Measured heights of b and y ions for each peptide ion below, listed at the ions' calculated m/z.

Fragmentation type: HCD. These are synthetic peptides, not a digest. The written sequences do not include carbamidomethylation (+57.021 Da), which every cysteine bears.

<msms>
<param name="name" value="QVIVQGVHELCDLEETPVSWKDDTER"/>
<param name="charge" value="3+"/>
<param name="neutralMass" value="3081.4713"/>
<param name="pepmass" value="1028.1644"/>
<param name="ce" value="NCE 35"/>
<peaks>
<ion Mz="175.119" intensity="47" label="y1"/>
<ion Mz="228.134" intensity="43" label="b2"/>
<ion Mz="341.218" intensity="25" label="b3"/>
<ion Mz="405.209" intensity="34" label="y3"/>
<ion Mz="518.738" intensity="23" label="y8++"/>
<ion Mz="520.236" intensity="31" label="y4"/>
<ion Mz="616.799" intensity="30" label="y10++"/>
<ion Mz="635.263" intensity="24" label="y5"/>
<ion Mz="667.323" intensity="14" label="y11++"/>
<ion Mz="763.358" intensity="26" label="y6"/>
<ion Mz="949.437" intensity="25" label="y7"/>
<ion Mz="1036.469" intensity="46" label="y8"/>
<ion Mz="1135.538" intensity="25" label="y9"/>
<ion Mz="1232.591" intensity="100" label="y10"/>
<ion Mz="1333.638" intensity="26" label="y11"/>
</peaks>
</msms>

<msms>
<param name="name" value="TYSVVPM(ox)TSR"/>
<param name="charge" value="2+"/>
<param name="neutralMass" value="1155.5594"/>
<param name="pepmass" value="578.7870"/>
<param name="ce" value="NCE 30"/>
<peaks>
<ion Mz="175.119" intensity="1" label="y1"/>
<ion Mz="265.118" intensity="39" label="b2"/>
<ion Mz="304.147" intensity="12" label="y5++"/>
<ion Mz="352.150" intensity="14" label="b3"/>
<ion Mz="353.681" intensity="5" label="y6++"/>
<ion Mz="451.219" intensity="7" label="b4"/>
<ion Mz="510.234" intensity="1" label="y4"/>
<ion Mz="550.287" intensity="3" label="b5"/>
<ion Mz="607.287" intensity="100" label="y5"/>
<ion Mz="706.355" intensity="37" label="y6"/>
<ion Mz="805.424" intensity="20" label="y7"/>
<ion Mz="892.456" intensity="91" label="y8"/>
<ion Mz="1055.519" intensity="1" label="y9"/>
</peaks>
</msms>

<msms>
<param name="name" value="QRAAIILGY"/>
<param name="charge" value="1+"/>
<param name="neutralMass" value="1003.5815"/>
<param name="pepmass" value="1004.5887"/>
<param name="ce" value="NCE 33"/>
<peaks>
<ion Mz="182.081" intensity="7" label="y1"/>
<ion Mz="285.167" intensity="77" label="b2"/>
<ion Mz="352.187" intensity="9" label="y3"/>
<ion Mz="356.204" intensity="28" label="b3"/>
<ion Mz="427.241" intensity="32" label="b4"/>
<ion Mz="540.325" intensity="56" label="b5"/>
<ion Mz="653.409" intensity="57" label="b6"/>
<ion Mz="766.493" intensity="48" label="b7"/>
<ion Mz="823.515" intensity="100" label="b8"/>
<ion Mz="876.530" intensity="26" label="y8"/>
</peaks>
</msms>

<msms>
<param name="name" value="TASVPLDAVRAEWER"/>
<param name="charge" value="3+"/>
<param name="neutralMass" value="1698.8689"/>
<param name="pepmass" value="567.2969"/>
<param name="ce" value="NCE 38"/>
<peaks>
<ion Mz="173.092" intensity="34" label="b2"/>
<ion Mz="175.119" intensity="30" label="y1"/>
<ion Mz="260.124" intensity="15" label="b3"/>
<ion Mz="304.162" intensity="2" label="y2"/>
<ion Mz="359.193" intensity="1" label="b4"/>
<ion Mz="423.714" intensity="2" label="y6++"/>
<ion Mz="490.241" intensity="11" label="y3"/>
<ion Mz="505.785" intensity="1" label="b10++"/>
<ion Mz="508.767" intensity="50" label="y8++"/>
<ion Mz="566.281" intensity="13" label="y9++"/>
<ion Mz="619.283" intensity="3" label="y4"/>
<ion Mz="622.823" intensity="13" label="y10++"/>
<ion Mz="671.349" intensity="100" label="y11++"/>
<ion Mz="690.321" intensity="10" label="y5"/>
<ion Mz="720.883" intensity="7" label="y12++"/>
<ion Mz="755.393" intensity="2" label="b8"/>
<ion Mz="764.399" intensity="39" label="y13++"/>
<ion Mz="799.918" intensity="5" label="y14++"/>
<ion Mz="846.422" intensity="1" label="y6"/>
<ion Mz="1010.563" intensity="1" label="b10"/>
<ion Mz="1016.527" intensity="1" label="y8"/>
<ion Mz="1244.638" intensity="1" label="y10"/>
<ion Mz="1341.691" intensity="1" label="y11"/>
</peaks>
</msms>

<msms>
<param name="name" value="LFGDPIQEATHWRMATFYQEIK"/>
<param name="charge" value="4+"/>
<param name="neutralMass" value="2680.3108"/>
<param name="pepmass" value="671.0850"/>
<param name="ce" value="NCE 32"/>
<peaks>
<ion Mz="147.113" intensity="44" label="y1"/>
<ion Mz="260.197" intensity="36" label="y2"/>
<ion Mz="261.160" intensity="47" label="b2"/>
<ion Mz="318.181" intensity="15" label="b3"/>
<ion Mz="389.239" intensity="7" label="y3"/>
<ion Mz="433.208" intensity="12" label="b4"/>
<ion Mz="643.345" intensity="14" label="b6"/>
<ion Mz="643.832" intensity="10" label="y10++"/>
<ion Mz="680.332" intensity="10" label="y16+++"/>
<ion Mz="736.871" intensity="15" label="y11++"/>
<ion Mz="750.377" intensity="100" label="y18+++"/>
<ion Mz="788.720" intensity="11" label="y19+++"/>
<ion Mz="805.401" intensity="24" label="y12++"/>
<ion Mz="807.727" intensity="30" label="y20+++"/>
<ion Mz="855.925" intensity="12" label="y13++"/>
<ion Mz="856.750" intensity="18" label="y21+++"/>
<ion Mz="891.443" intensity="36" label="y14++"/>
<ion Mz="955.965" intensity="60" label="y15++"/>
<ion Mz="1019.994" intensity="88" label="y16++"/>
<ion Mz="1076.536" intensity="25" label="y17++"/>
</peaks>
</msms>

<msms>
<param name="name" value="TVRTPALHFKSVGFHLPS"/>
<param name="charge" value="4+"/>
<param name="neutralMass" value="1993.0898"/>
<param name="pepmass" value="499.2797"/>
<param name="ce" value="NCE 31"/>
<peaks>
<ion Mz="106.050" intensity="2" label="y1"/>
<ion Mz="201.123" intensity="2" label="b2"/>
<ion Mz="203.103" intensity="100" label="y2"/>
<ion Mz="229.640" intensity="1" label="b4++"/>
<ion Mz="278.166" intensity="3" label="b5++"/>
<ion Mz="313.685" intensity="3" label="b6++"/>
<ion Mz="316.187" intensity="4" label="y3"/>
<ion Mz="357.224" intensity="1" label="b3"/>
<ion Mz="370.227" intensity="1" label="b7++"/>
<ion Mz="378.706" intensity="1" label="y7++"/>
<ion Mz="413.572" intensity="1" label="b11+++"/>
<ion Mz="419.224" intensity="2" label="y11+++"/>
<ion Mz="438.756" intensity="15" label="b8++"/>
<ion Mz="446.594" intensity="2" label="b12+++"/>
<ion Mz="453.246" intensity="2" label="y4"/>
<ion Mz="456.919" intensity="1" label="y12+++"/>
<ion Mz="458.272" intensity="3" label="b4"/>
<ion Mz="512.290" intensity="5" label="b9++"/>
<ion Mz="514.624" intensity="1" label="b14+++"/>
<ion Mz="546.631" intensity="1" label="y15+++"/>
<ion Mz="559.803" intensity="2" label="y10++"/>
<ion Mz="560.311" intensity="65" label="b15+++"/>
<ion Mz="576.338" intensity="5" label="b10++"/>
<ion Mz="598.005" intensity="27" label="b16+++"/>
<ion Mz="598.665" intensity="15" label="y16+++"/>
<ion Mz="600.314" intensity="1" label="y5"/>
<ion Mz="619.854" intensity="2" label="b11++"/>
<ion Mz="626.362" intensity="13" label="b6"/>
<ion Mz="628.333" intensity="4" label="y11++"/>
<ion Mz="657.336" intensity="4" label="y6"/>
<ion Mz="669.388" intensity="1" label="b12++"/>
<ion Mz="684.875" intensity="1" label="y12++"/>
<ion Mz="697.899" intensity="1" label="b13++"/>
<ion Mz="720.393" intensity="1" label="y13++"/>
<ion Mz="739.446" intensity="18" label="b7"/>
<ion Mz="771.433" intensity="14" label="b14++"/>
<ion Mz="839.962" intensity="7" label="b15++"/>
<ion Mz="843.436" intensity="1" label="y8"/>
<ion Mz="876.505" intensity="2" label="b8"/>
<ion Mz="971.531" intensity="1" label="y9"/>
<ion Mz="1023.573" intensity="1" label="b9"/>
</peaks>
</msms>

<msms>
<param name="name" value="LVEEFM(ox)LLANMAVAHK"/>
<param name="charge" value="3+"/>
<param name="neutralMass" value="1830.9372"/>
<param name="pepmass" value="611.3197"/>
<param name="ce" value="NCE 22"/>
<peaks>
<ion Mz="147.113" intensity="1" label="y1"/>
<ion Mz="213.160" intensity="23" label="b2"/>
<ion Mz="284.172" intensity="1" label="y2"/>
<ion Mz="342.202" intensity="2" label="b3"/>
<ion Mz="355.209" intensity="2" label="y3"/>
<ion Mz="385.703" intensity="1" label="y7++"/>
<ion Mz="421.221" intensity="1" label="y8++"/>
<ion Mz="454.277" intensity="1" label="y4"/>
<ion Mz="471.245" intensity="1" label="b4"/>
<ion Mz="525.314" intensity="2" label="y5"/>
<ion Mz="607.823" intensity="3" label="y11++"/>
<ion Mz="656.355" intensity="1" label="y6"/>
<ion Mz="681.357" intensity="8" label="y12++"/>
<ion Mz="745.878" intensity="11" label="y13++"/>
<ion Mz="765.349" intensity="1" label="b6"/>
<ion Mz="770.398" intensity="2" label="y7"/>
<ion Mz="810.400" intensity="100" label="y14++"/>
<ion Mz="841.435" intensity="3" label="y8"/>
<ion Mz="859.934" intensity="12" label="y15++"/>
<ion Mz="878.433" intensity="2" label="b7"/>
<ion Mz="954.519" intensity="1" label="y9"/>
</peaks>
</msms>

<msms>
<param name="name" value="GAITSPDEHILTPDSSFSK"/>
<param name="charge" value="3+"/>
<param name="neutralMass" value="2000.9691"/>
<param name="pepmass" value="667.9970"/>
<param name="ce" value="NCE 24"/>
<peaks>
<ion Mz="129.066" intensity="5" label="b2"/>
<ion Mz="147.113" intensity="5" label="y1"/>
<ion Mz="234.145" intensity="3" label="y2"/>
<ion Mz="242.150" intensity="21" label="b3"/>
<ion Mz="343.198" intensity="14" label="b4"/>
<ion Mz="384.182" intensity="5" label="y7++"/>
<ion Mz="430.230" intensity="4" label="b5"/>
<ion Mz="616.320" intensity="3" label="y11++"/>
<ion Mz="618.317" intensity="2" label="b12++"/>
<ion Mz="680.841" intensity="5" label="y12++"/>
<ion Mz="767.357" intensity="15" label="y7"/>
<ion Mz="786.881" intensity="53" label="y14++"/>
<ion Mz="830.397" intensity="56" label="y15++"/>
<ion Mz="868.405" intensity="11" label="y8"/>
<ion Mz="880.921" intensity="100" label="y16++"/>
<ion Mz="928.439" intensity="3" label="b18++"/>
<ion Mz="937.463" intensity="10" label="y17++"/>
<ion Mz="981.489" intensity="10" label="y9"/>
<ion Mz="1094.573" intensity="4" label="y10"/>
</peaks>
</msms>

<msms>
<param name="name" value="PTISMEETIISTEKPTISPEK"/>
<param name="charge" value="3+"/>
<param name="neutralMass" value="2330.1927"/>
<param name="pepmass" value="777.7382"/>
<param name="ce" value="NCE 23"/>
<peaks>
<ion Mz="147.113" intensity="8" label="y1"/>
<ion Mz="199.108" intensity="60" label="b2"/>
<ion Mz="312.192" intensity="16" label="b3"/>
<ion Mz="373.208" intensity="26" label="y3"/>
<ion Mz="399.224" intensity="13" label="b4"/>
<ion Mz="450.263" intensity="6" label="y8++"/>
<ion Mz="460.240" intensity="13" label="y4"/>
<ion Mz="530.264" intensity="4" label="b5"/>
<ion Mz="565.309" intensity="2" label="y10++"/>
<ion Mz="608.825" intensity="8" label="y11++"/>
<ion Mz="659.307" intensity="5" label="b6"/>
<ion Mz="665.367" intensity="7" label="y12++"/>
<ion Mz="721.909" intensity="3" label="y13++"/>
<ion Mz="771.425" intensity="37" label="y7"/>
<ion Mz="788.349" intensity="4" label="b7"/>
<ion Mz="836.954" intensity="15" label="y15++"/>
<ion Mz="889.397" intensity="7" label="b8"/>
<ion Mz="899.520" intensity="9" label="y8"/>
<ion Mz="901.475" intensity="37" label="y16++"/>
<ion Mz="936.487" intensity="2" label="b17++"/>
<ion Mz="966.995" intensity="31" label="y17++"/>
<ion Mz="1002.481" intensity="9" label="b9"/>
<ion Mz="1010.511" intensity="100" label="y18++"/>
<ion Mz="1028.562" intensity="8" label="y9"/>
<ion Mz="1067.053" intensity="91" label="y19++"/>
<ion Mz="1093.051" intensity="2" label="b20++"/>
<ion Mz="1115.565" intensity="4" label="b10"/>
<ion Mz="1117.577" intensity="40" label="y20++"/>
<ion Mz="1129.610" intensity="7" label="y10"/>
<ion Mz="1216.642" intensity="21" label="y11"/>
<ion Mz="1329.726" intensity="14" label="y12"/>
<ion Mz="1442.810" intensity="2" label="y13"/>
<ion Mz="1543.858" intensity="2" label="y14"/>
</peaks>
</msms>

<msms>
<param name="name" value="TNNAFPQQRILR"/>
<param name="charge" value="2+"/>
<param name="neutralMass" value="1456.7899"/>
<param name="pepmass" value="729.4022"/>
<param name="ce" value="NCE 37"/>
<peaks>
<ion Mz="175.119" intensity="100" label="y1"/>
<ion Mz="216.098" intensity="83" label="b2"/>
<ion Mz="288.203" intensity="16" label="y2"/>
<ion Mz="330.141" intensity="55" label="b3"/>
<ion Mz="401.178" intensity="55" label="b4"/>
<ion Mz="401.287" intensity="9" label="y3"/>
<ion Mz="455.783" intensity="25" label="y7++"/>
<ion Mz="529.317" intensity="16" label="y8++"/>
<ion Mz="548.246" intensity="5" label="b5"/>
<ion Mz="564.835" intensity="7" label="y9++"/>
<ion Mz="621.857" intensity="11" label="y10++"/>
<ion Mz="678.878" intensity="14" label="y11++"/>
<ion Mz="910.558" intensity="36" label="y7"/>
<ion Mz="1170.601" intensity="5" label="b10"/>
<ion Mz="1283.686" intensity="10" label="b11"/>
</peaks>
</msms>